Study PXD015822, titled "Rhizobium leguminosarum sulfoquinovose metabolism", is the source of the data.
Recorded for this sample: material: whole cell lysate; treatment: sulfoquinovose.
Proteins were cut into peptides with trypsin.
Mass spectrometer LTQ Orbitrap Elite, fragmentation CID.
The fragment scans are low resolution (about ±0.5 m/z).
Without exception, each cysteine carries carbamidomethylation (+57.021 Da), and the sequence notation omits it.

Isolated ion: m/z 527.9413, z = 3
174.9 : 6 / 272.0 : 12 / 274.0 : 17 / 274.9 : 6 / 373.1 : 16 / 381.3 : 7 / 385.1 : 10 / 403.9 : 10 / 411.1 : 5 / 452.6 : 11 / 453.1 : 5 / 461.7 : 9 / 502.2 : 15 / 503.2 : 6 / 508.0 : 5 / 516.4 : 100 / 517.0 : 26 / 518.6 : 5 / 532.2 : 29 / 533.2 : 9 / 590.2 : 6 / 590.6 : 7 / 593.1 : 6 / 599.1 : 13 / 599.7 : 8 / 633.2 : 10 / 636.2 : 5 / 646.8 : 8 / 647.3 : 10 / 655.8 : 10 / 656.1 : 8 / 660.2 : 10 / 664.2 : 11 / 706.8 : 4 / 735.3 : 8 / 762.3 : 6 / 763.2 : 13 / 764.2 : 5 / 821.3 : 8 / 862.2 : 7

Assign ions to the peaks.
- 174.9: y1 +R
- 272.0: y2 +P
- 385.1: y3 +L
- 532.2: y4 +F
- 660.2: y5 +Q
- 381.3: y6 2+ +T
- 763.2: y14 2+
- 636.2: b7
- 821.3: b9 +GQ
- 411.1: b9 2+
- 599.1: b12 2+ +TQF
- 655.8: b13 2+ +L
- 452.6: b10-H2O 2+
- 516.4: b11-H2O 2+
- 590.2: b12-H2O 2+
- 646.8: b13-H2O 2+
- 461.7: b10 2+ or y12 3+
- 533.2: y4 M+1

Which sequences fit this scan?
GAAHGEIGQTQFLPR [near certain]

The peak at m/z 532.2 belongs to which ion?
Ion: y4. m/z: 532.2. Corresponds to the last 4 residues (FLPR), charge 1+.

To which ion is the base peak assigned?
Peak at m/z 516.4, assigned b11-H2O 2+: the first 11 residues (GAAHGEIGQTQ), charge 2+ after loss of water.